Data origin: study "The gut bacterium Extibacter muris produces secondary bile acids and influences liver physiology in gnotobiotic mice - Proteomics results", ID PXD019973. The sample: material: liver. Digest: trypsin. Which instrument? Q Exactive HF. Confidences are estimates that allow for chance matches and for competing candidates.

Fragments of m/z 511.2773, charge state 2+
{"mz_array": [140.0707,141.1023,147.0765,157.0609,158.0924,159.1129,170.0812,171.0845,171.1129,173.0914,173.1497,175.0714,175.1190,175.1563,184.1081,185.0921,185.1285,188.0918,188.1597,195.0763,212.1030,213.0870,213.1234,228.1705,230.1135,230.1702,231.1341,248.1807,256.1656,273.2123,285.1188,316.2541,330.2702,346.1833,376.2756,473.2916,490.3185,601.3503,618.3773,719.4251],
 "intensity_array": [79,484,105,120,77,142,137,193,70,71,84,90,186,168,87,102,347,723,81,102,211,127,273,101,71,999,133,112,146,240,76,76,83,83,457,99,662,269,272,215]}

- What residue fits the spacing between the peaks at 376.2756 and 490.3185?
  The gap equals 114.0429 and corresponds to asparagine (N), which has a residue mass of 114.0429.

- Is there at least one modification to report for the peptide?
  Yes. Modification(s): a TMT 6/10/11-plex tag on K7.

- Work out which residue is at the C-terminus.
  Lysine, i.e. K.

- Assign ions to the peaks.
  230.1702 is intact tag, 490.3185 is y(2), 376.2756 is y(1), 618.3773 is y(3), 601.3503 is y(3)-NH3, 719.4251 is y(4), 157.0609 is b(2)-H2O, 147.0765 is a(2), 473.2916 is y(2)-NH3, 175.0714 is b(2), 285.1188 is b(3)-H2O

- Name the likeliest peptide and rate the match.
  #1 SSQTQNK[+229.1629] 0.99

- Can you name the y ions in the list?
  y1, y2, y3 and y4.

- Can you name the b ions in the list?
  b2.

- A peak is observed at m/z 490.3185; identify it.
  The peak at m/z 490.3185 is assigned to y(2), which represents the last 2 residues (NK), charge 1+.

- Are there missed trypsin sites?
  No site was missed.